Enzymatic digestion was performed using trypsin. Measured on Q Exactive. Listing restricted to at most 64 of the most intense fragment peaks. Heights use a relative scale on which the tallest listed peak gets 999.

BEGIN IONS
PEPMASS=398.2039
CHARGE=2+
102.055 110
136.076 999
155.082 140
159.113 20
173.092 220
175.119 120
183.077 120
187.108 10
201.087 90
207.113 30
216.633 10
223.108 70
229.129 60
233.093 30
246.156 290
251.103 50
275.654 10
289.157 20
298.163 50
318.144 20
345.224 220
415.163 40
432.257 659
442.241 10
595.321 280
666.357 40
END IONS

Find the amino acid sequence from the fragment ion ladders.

Given a precursor m/z of 398.2039 and a charge of 2+, the neutral mass equals 794.393 Da.

With water plus a proton (19.018) as the starting point, the y ladder from the C-terminus reads:
y1 175.119: +156.101 = R
y2 246.156: +71.037 = A
y3 345.224: +99.068 = V
y4 432.257: +87.033 = S
y5 595.321: +163.064 = Y
y6 666.357: +71.036 = A
The last y ion falls 129.04 short of MH+, which corresponds to E

The matched peptide is EAYSVAR, calculated mass 794.392 Da.

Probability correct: 99%
Matched peaks: a1 = 102.06 | imm(Y) = 136.08 | int. SV-28 = 159.11 | a2 = 173.09 | y1 = 175.12 | b2-18 = 183.08 | int. SV = 187.11 | b2 = 201.09 | y4(2+) = 216.63 | int. YS-28 = 223.11 | y2-17 = 229.13 | int. YS-18 = 233.09 | y2 = 246.16 | int. YS = 251.10 | y5-18(2+) = 289.16 | y5(2+) = 298.16 | y3 = 345.22 | y4 = 432.26 | y5 = 595.32 | y6 = 666.36